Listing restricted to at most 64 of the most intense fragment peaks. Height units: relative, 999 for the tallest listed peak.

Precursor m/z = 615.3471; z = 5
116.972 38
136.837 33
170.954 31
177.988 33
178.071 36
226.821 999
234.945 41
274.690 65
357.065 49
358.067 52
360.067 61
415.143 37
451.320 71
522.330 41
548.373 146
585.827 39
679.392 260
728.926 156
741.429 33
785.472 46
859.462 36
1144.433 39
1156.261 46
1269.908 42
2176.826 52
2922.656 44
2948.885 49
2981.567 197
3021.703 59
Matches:
1) [+304.2071]-RLQDLLNAEVILVEEPDSDAPK[+304.2071] [probable]
Calculated mass: 3071.7000 Da; Explained intensity: 29%; Bonds covered: 6 of 21; Protein: Phosphoglycerate kinase (pgk, P62410); Position in protein: 84-105; Protein's organism: Bdellovibrio bacteriovorus; Order not shown by the fragments: R1-L6, N7-E9, L12-A20
Peak identities:
  451.320 y1
  548.373 y2
  274.690 y2^2+
  522.330 b6^2+
  679.392 b9^2+
  728.926 b10^2+
  785.472 b11^2+
  415.143 internal PDSD

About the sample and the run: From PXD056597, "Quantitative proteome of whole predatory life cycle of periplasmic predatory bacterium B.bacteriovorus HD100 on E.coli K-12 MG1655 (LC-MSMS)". The sample comes from Bdellovibrio bacteriovorus HD100. Recorded for this sample: strain: HD100 and K-12 MG1655; material: cell pellet; genotype: wild type; medium: Ca/HEPES buffer. Enzyme used for proteolysis: trypsin. Spectra from Orbitrap Fusion Lumos.